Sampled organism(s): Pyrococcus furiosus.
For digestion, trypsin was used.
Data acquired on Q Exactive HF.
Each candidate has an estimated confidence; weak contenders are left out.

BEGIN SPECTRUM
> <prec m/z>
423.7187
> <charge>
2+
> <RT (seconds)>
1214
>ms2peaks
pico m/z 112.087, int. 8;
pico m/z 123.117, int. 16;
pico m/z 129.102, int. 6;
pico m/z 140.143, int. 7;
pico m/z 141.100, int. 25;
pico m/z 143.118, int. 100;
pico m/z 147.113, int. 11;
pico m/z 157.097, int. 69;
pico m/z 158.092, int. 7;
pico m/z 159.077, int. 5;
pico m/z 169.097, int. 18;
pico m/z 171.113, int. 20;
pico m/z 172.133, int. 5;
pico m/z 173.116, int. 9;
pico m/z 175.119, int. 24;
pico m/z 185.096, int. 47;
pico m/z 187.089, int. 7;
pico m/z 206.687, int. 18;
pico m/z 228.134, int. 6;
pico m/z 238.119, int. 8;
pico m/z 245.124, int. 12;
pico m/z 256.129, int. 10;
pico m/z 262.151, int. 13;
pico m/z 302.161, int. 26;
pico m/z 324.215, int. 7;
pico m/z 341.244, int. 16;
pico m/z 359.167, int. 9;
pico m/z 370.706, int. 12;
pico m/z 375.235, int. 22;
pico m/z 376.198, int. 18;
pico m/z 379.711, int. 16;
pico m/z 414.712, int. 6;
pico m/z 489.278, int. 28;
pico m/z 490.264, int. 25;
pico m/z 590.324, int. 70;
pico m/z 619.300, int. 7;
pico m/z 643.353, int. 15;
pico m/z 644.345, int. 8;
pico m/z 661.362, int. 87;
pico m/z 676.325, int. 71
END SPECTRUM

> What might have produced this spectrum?
GLGEDLSR
How sure: 99%

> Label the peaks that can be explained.
112.087 [Imm-R-NH3], 143.118 [a2], 158.092 [y1-NH3], 171.113 [b2], 175.119 [y1], 228.134 [b3], 245.124 [y2-NH3], 262.151 [y2], 375.235 [y3], 414.712 [prec-H2O++], 490.264 [y4], 619.300 [y5], 676.325 [y6]

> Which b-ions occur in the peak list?
b2 and b3.

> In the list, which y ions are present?
y1, y2, y3, y4, y5 and y6.

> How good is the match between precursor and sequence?
Compared with the calculated m/z (423.7194), the error amounts to -1.7 ppm.

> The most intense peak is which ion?
The annotation at m/z 143.118 is a2, which stands for the first 2 residues (GL), charge 1+, minus CO.